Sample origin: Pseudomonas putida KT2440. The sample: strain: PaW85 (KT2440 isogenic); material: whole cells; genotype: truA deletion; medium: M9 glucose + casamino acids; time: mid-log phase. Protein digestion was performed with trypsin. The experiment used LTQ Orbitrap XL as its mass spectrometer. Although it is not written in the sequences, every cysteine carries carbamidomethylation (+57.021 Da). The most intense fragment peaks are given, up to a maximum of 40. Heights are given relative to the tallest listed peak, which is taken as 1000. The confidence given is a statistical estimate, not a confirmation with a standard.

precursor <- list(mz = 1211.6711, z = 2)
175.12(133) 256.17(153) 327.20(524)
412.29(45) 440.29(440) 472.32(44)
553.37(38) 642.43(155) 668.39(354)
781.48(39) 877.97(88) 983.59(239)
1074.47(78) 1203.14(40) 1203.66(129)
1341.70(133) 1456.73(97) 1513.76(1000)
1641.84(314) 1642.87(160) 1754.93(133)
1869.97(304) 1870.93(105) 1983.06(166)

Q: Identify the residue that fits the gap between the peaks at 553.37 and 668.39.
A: The spacing comes out at 115.02. That corresponds to aspartate (D), residue mass 115.03.

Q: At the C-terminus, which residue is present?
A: Arginine (R)

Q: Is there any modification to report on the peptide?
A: Negative.

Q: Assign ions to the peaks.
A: 175.12: y(1); 256.17: b(3); 327.20: b(4); 412.29: a(5); 440.29: b(5); 472.32: y(4); 553.37: b(6); 642.43: y(6); 668.39: b(7); 781.48: b(8); 877.97: y(16) 2+; 983.59: y(9); 1203.14: prec-NH3 2+; 1341.70: y(12); 1456.73: y(13); 1513.76: y(14); 1641.84: y(15); 1754.93: y(16); 1869.97: y(17); 1983.06: y(18)

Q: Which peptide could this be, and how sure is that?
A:
1. ALAAIIDLKGDNEDQNVGIALLR (near certain)

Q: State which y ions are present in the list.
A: y1, y4, y6, y9, y12, y13, y14, y15, y16, y17 and y18.

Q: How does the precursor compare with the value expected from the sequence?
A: The error is +2.0 ppm, given a calculated m/z of 1211.6686.

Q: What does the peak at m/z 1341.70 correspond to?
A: That peak, m/z 1341.70, is y(12): the last 12 residues (NEDQNVGIALLR), charge 1+.

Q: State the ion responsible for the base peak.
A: m/z 1513.76 is identified as y(14), representing the last 14 residues (GDNEDQNVGIALLR), charge 1+.